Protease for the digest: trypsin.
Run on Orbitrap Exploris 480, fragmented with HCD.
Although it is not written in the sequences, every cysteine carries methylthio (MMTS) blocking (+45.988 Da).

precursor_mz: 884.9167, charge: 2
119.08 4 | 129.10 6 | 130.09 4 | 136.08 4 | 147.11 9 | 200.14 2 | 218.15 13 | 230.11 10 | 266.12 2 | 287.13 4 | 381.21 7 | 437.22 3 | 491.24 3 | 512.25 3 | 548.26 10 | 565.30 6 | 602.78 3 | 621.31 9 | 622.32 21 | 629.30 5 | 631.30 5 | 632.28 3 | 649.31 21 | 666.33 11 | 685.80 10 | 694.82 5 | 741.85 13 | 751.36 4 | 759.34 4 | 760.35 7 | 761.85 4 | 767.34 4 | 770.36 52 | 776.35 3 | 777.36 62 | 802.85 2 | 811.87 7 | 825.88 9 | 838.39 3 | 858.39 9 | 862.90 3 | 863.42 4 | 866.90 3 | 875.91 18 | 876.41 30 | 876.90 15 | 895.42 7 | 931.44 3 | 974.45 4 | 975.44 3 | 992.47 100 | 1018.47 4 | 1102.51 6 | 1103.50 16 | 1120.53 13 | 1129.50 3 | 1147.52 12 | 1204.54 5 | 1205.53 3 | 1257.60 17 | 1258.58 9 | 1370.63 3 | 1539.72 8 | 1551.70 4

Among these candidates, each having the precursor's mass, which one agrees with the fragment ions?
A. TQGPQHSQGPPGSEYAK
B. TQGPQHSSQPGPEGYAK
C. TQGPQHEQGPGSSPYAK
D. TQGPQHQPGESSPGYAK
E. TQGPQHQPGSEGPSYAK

Which one? E, TQGPQHQPGSEGPSYAK.

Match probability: 0.99
Assigned peaks:
147.11,y1
218.15,y2
381.21,y3
565.30,y5
622.32,y6
751.36,y7
838.39,y8
895.42,y9
992.47,y10
1120.53,y11
1257.60,y12
629.30,y12 2+
741.85,y14 2+
1539.72,y15
770.36,y15 2+
230.11,b2
287.13,b3
512.25,b5
649.31,b6
777.36,b7
931.44,b9
1018.47,b10
1147.52,b11
1204.54,b12
602.78,b12 2+
694.82,b14 2+
1551.70,b15
776.35,b15 2+
811.87,b16 2+
129.10,y1-H2O
130.09,y1-NH3
200.14,y2-H2O
974.45,y10-H2O
975.44,y10-NH3
1102.51,y11-H2O
1103.50,y11-NH3
761.85,y15-NH3 2+
825.88,y16-NH3 2+
631.30,b6-H2O
632.28,b6-NH3
759.34,b7-H2O
760.35,b7-NH3
1129.50,b11-H2O
685.80,b14-H2O 2+
767.34,b15-H2O 2+
802.85,b16-H2O 2+
621.31,a6
875.91,p-H2O 2+
876.41,p-NH3 2+
266.12,int QH
491.24,int PQHQ
136.08,immonium Y